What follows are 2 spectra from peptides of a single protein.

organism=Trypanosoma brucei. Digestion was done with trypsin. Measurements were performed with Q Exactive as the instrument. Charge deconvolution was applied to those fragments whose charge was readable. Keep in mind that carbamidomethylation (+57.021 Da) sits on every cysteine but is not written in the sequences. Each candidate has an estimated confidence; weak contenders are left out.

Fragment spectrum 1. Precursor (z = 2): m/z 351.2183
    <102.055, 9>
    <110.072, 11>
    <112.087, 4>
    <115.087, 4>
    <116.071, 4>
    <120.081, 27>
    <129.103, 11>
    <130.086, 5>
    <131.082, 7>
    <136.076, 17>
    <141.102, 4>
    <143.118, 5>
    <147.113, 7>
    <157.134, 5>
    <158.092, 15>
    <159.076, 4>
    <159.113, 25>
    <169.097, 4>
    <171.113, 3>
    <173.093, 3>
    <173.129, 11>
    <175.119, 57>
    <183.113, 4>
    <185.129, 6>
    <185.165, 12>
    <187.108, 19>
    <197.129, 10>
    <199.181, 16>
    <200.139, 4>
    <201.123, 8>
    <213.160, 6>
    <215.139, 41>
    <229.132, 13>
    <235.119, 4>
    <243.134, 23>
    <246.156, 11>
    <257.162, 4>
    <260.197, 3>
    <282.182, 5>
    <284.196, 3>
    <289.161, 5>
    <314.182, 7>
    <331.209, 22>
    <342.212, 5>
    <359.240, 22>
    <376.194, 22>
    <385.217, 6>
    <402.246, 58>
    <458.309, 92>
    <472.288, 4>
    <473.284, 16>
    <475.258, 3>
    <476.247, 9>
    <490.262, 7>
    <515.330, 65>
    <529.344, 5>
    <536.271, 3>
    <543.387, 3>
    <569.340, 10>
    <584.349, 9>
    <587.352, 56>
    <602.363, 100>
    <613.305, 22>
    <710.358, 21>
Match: VSLAGVR (very strong, 99%)
Interpreted peaks: imm(R-NH3) 112.09, y1-NH3 158.09, a2 159.11, b2-H2O 169.10, y1 175.12, b2 187.11, y2-NH3 257.16, b3-H2O 282.18, y3-NH3 314.18, y3 331.21, parent-H2O++ 342.21, y4-NH3 385.22, y4 402.25, y5 515.33, y6-H2O 584.35, y6 602.36

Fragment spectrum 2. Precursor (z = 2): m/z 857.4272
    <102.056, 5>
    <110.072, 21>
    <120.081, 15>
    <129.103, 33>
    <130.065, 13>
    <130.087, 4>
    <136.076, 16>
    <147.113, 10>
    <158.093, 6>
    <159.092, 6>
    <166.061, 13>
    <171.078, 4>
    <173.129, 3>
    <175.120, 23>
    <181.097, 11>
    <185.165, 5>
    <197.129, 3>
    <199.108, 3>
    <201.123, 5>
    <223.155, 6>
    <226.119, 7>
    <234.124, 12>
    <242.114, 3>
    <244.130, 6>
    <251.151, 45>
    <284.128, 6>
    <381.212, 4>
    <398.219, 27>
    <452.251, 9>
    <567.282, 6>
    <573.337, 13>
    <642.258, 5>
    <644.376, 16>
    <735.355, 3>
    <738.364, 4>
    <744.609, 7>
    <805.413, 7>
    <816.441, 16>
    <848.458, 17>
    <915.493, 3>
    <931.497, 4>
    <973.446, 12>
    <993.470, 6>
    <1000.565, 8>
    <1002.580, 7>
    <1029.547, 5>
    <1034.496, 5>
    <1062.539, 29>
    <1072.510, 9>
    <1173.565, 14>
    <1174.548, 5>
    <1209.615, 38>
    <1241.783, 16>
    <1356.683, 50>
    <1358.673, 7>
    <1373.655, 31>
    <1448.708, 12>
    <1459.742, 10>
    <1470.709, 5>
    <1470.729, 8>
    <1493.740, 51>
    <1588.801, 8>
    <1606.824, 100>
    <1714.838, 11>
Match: KDPTVTVCFVDFGTK (very strong, 99%)
Interpreted peaks: imm(F) 120.08, y1-H2O 129.10, y1-NH3 130.09, y1 147.11, b2-H2O 226.12, b2 244.13, y4 452.25, y5 567.28, y8 973.45, y9 1072.51, y10 1173.57, b13-H2O 1448.71, y13 1470.73

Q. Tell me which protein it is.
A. Uncharacterized protein (Tb11.01.5780, Q382B8).

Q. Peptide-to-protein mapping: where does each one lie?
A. VSLAGVR (373-379), KDPTVTVCFVDFGTK (769-783).

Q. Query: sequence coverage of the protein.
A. 2% coverage, from 22 of 924 residues.